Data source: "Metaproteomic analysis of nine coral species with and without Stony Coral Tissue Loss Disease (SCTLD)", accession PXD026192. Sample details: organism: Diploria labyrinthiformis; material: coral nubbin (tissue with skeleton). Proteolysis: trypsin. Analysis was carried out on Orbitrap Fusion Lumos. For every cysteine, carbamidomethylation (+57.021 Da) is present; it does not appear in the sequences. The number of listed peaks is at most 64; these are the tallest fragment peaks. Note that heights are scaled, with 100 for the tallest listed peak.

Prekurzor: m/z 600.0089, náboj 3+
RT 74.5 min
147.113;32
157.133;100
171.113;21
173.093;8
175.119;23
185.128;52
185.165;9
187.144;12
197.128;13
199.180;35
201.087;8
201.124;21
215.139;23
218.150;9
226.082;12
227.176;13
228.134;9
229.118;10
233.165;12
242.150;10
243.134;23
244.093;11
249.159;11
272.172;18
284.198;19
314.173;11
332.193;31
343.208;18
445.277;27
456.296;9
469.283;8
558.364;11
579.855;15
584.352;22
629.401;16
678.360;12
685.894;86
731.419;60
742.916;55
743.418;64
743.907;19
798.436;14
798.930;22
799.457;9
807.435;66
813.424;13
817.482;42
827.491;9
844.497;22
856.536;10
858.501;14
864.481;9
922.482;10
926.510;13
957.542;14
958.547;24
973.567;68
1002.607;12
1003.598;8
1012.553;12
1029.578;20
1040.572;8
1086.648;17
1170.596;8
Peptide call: AVEKPDRPYLAILGGAK
Est. probability: 0.99
Chemical formula: C82H136N22O23
Calculated monoisotopic mass: 1797.0149 Da
Explained intensity: 20%
Backbone bonds with an ion: 10 of 16
Observed mass: 1797.005 Da
Order not shown by the fragments: A1-V2, E3-K4, P5-D6, P8-L10
Fragment ions: y_1 (147.11) | b_2 (171.11) | y_2-NH3 (201.12) | y_2 (218.15) | y_4 (332.19) | y_5 (445.28) | y_6 (558.36) | y_11++ (579.86) | y_7 (629.40) | y_13++ (685.89) | y_10 (1002.61)